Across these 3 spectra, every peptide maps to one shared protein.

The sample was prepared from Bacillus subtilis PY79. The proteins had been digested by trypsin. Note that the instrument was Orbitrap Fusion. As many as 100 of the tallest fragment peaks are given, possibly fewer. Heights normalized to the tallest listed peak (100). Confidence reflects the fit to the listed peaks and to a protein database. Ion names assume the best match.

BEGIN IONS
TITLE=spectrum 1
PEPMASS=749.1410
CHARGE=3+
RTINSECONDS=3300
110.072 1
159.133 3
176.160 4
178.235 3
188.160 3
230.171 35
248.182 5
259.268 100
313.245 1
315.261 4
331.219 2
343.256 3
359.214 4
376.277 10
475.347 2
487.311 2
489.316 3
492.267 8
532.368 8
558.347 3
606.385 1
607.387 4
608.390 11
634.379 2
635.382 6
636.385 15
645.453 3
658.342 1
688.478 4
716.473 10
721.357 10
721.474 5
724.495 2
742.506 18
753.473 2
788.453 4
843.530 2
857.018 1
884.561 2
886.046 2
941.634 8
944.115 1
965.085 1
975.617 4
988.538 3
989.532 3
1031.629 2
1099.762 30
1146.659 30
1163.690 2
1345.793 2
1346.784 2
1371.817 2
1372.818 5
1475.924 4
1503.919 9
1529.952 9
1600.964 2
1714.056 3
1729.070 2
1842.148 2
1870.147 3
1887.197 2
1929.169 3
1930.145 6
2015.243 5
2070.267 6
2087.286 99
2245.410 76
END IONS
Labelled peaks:
y1 +K[TMT6plex] 376.277
y2 +V 475.347
y3 +G 532.368
y4 +L 645.453
y5 +P 742.506
y6 +K[TMT6plex] 1099.762
y10 1529.952
y11 +K[TMT6plex] 1887.197
y11^2 944.115
b1 +[TMT6plex]-E 359.214
b2 +K[TMT6plex] 716.473
b4 +PA 884.561
b5 +F 1031.629
b6 +D 1146.659
b7 +K[TMT6plex] 1503.919
b8 +P 1600.964
b9 +L 1714.056
b10^2 +G 886.046
b11 +V 1870.147
a1 331.219
a2 688.478
a7 1475.924
a11 1842.148
parent 2245.410
int. PAFDK[TMT6plex] 788.453
cleaved tag 230.171
Candidates, best first:
* [TMT6plex]-EK[TMT6plex]PAFDK[TMT6plex]PLGVK[TMT6plex] - 99%

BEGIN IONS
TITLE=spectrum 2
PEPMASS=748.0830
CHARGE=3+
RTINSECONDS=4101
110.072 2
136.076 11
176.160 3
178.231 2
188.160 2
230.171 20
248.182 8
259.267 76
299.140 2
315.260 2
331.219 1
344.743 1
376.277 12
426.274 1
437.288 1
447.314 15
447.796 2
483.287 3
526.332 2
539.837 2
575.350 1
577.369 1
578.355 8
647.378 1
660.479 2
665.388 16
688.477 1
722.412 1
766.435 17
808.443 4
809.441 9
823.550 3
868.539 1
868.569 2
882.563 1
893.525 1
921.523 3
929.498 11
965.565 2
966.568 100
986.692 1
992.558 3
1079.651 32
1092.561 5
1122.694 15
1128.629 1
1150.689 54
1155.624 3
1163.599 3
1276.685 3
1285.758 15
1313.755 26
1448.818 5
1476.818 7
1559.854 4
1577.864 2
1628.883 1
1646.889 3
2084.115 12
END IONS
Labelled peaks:
y1 +K[TMT6plex] 376.277
y2 +A 447.314
y3 +M 578.355
y4 +S 665.388
y5 +T 766.435
y6 +Y 929.498
y7 +Y 1092.561
y8 +A 1163.599
y9 +L 1276.685
b1 +[TMT6plex]-T 331.219
b2 +K[TMT6plex] 688.477
b2^2 344.743
b3^2 +Y 426.274
b4 +D 966.568
b5 +L 1079.651
b6 +A 1150.689
b7 +Y 1313.755
b8 +Y 1476.818
b9 +T 1577.864
y4-18 647.378
b9-18 1559.854
b10-18 1646.889
a2 660.479
a3 823.550
a6 1122.694
a7 1285.758
a8 1448.818
immonium Y 136.076
cleaved tag 230.171
Candidates, best first:
* [TMT6plex]-TK[TMT6plex]YDLAYYTSMAK[TMT6plex] - 99%

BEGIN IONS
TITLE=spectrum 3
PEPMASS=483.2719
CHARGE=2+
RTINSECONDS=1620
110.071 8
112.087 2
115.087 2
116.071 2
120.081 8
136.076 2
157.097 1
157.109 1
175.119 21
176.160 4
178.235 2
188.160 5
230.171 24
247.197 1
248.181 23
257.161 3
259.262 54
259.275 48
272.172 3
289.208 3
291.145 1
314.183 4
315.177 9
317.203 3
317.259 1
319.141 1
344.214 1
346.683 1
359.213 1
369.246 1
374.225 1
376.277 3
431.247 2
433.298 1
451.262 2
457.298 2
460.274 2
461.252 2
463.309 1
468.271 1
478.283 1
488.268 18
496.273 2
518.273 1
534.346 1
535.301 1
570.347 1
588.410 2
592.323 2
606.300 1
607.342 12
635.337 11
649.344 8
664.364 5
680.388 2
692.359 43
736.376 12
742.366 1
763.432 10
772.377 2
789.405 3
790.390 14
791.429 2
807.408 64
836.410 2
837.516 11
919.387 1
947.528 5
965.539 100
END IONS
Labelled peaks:
y1 +R 175.119
y4 +FGV 478.283
y5 +G 535.301
y6 +G 592.323
y7 +G 649.344
b1 +[TMT6plex]-S 317.203
b2 +G 374.225
b3 +G 431.247
b4 +G 488.268
b5 +F 635.337
b6 +G 692.359
b7 +V 791.429
y1-18 157.109
y2-17 257.161
y3-17 314.183
y4-17 461.252
y5-17 518.273
a1 289.208
a4 460.274
a5 607.342
a6 664.364
a7 763.432
parent 965.539
int. GGGF 319.141
immonium R-17 112.087
immonium F 120.081
cleaved tag 230.171
Candidates, best first:
* [TMT6plex]-SGGGFGVR - 99%

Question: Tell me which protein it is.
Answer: Pyruvate carboxylase (pyc, Q9KWU4).

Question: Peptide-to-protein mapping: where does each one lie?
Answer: SGGGFGVR (370-377), EKPAFDKPLGVK (490-501), TKYDLAYYTSMAK (687-699).

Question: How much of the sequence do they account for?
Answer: 3%, that is 33 of 1148 residues.